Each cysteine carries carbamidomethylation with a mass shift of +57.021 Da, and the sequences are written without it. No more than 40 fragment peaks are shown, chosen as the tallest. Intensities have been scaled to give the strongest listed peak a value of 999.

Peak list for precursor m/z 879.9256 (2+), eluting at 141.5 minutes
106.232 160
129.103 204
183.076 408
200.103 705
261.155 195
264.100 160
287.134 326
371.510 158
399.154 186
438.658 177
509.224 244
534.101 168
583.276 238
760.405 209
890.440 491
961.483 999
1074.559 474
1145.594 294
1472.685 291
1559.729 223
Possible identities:
  AQSPDDALAMADQIANK, strong, 90%
Precursor mass error: +6.4 ppm; Share of listed intensity explained: 73%; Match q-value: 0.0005; Measured neutral mass: 1757.837 Da; Residues the ladder does not order: A1-Q2, P4-D6, M10-A15, N16-K17
Fragment annotation:
106.232 160 none
129.103 204 y1-18
183.076 408 b2-17
200.103 705 b2
261.155 195 y2
264.100 160 none
287.134 326 b3
371.510 158 none
399.154 186 none
438.658 177 none
509.224 244 none
534.101 168 none
583.276 238 none
760.405 209 none
890.440 491 y8
961.483 999 y9
1074.559 474 y10
1145.594 294 y11
1472.685 291 y14
1559.729 223 y15

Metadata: Biological source: Physcomitrium patens. Experimental condition: material: protonema; treatment: low light; mixed genotypes: wild type background (plastid roGFP2 sensor line) and gr1 knockout. The digestion used trypsin. Peptides were fragmented with HCD and the spectra were recorded on Q Exactive.